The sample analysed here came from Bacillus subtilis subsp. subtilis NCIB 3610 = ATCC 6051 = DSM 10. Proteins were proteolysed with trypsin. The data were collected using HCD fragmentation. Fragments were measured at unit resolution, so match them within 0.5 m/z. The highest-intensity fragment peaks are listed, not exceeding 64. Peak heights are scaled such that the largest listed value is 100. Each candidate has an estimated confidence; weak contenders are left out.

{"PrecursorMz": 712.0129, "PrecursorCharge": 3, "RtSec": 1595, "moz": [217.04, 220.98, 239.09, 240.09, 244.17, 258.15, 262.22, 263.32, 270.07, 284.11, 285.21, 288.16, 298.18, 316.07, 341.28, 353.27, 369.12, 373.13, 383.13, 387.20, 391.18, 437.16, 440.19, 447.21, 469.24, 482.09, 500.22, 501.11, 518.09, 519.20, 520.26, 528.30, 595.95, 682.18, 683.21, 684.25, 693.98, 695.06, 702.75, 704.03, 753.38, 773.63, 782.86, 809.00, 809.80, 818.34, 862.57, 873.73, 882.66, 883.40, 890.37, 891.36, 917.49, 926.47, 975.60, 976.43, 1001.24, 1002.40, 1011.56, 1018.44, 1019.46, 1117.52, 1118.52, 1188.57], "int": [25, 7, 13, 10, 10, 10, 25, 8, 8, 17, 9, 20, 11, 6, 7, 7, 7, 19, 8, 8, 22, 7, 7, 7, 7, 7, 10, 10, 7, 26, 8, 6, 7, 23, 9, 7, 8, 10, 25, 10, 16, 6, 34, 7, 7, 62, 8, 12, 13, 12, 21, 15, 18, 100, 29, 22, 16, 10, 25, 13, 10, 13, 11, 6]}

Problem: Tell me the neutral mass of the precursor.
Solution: A neutral mass of 2133.017 Da follows from (m/z − 1.00728) × 3.

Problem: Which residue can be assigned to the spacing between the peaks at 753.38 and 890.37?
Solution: Here the gap is 136.99, a match for histidine (H) with its residue mass of 137.06.

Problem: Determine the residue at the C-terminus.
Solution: Lysine (K).

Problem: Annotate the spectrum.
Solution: 262.22 (y2) | 391.18 (y3) | 519.20 (y4) | 753.38 (y6) | 890.37 (y7) | 1018.44 (y8) | 1117.52 (y9) | 1188.57 (y10) | 702.75 (y12^2) | 782.86 (y13^2) | 818.34 (y14^2) | 882.66 (y15^2) | 975.60 (y17^2) | 284.11 (b3) | 500.22 (b5) | 244.17 (y2-H2O) | 373.13 (y3-H2O or y9^3) | 682.18 (y5 or b13-H2O^2) | 520.26 (y4 13C) | 891.36 (y7 13C) | 1019.46 (y8 13C) | 1118.52 (y9 13C)

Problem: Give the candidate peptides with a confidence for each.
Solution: IAVSEAC[Carbamidomethyl]TNAVQHAYKEDK
Confidence: 99%
Other possibilities: none

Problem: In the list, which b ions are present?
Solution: b3 and b5.

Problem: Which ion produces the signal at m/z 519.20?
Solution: m/z 519.20, ion y4, the last 4 residues (KEDK), charge 1+.